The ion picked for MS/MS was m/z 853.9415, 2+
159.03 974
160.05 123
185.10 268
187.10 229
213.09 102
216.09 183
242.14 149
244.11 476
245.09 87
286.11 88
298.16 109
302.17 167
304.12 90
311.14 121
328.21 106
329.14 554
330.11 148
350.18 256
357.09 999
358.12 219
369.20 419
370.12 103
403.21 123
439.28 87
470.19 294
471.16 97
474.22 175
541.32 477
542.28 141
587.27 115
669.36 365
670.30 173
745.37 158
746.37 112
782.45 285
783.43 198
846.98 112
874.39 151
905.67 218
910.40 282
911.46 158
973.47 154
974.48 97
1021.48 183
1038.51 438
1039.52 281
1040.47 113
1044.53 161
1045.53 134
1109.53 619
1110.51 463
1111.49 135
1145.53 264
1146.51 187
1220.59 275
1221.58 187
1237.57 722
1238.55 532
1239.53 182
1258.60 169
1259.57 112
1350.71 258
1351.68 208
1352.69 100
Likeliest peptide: EGYVLTAVEGTIGDFK[Label:13C(6)15N(2)] (99%)
Elemental formula: C71[13C]6H119N15[15N]2O26 | Calculated mass: 1705.8654 Da | Precursor mass error: +1.8 ppm | Bonds covered: 11 of 15 | Measured neutral mass: 1705.868 Da | Residues the ladder does not order: E1-G2, G10-T11, G13-D14, F15-K16
Explained peaks: 159.03 a2; 187.10 b2; 302.17 y2; 350.18 b3; 474.22 y4; 587.27 y5; 745.37 y7; 874.39 y8; 973.47 y9; 974.48 y9 isotope; 1044.53 y10; 1045.53 y10 isotope; 1145.53 y11; 1146.51 y11 isotope; 1258.60 y12; 1259.57 y12 isotope

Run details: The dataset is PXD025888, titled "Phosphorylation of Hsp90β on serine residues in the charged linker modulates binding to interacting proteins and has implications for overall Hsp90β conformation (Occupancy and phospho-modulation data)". Sample organism: Homo sapiens. Note that the instrument was Orbitrap Fusion. Fragment masses are of low resolution, good to about 0.5 m/z.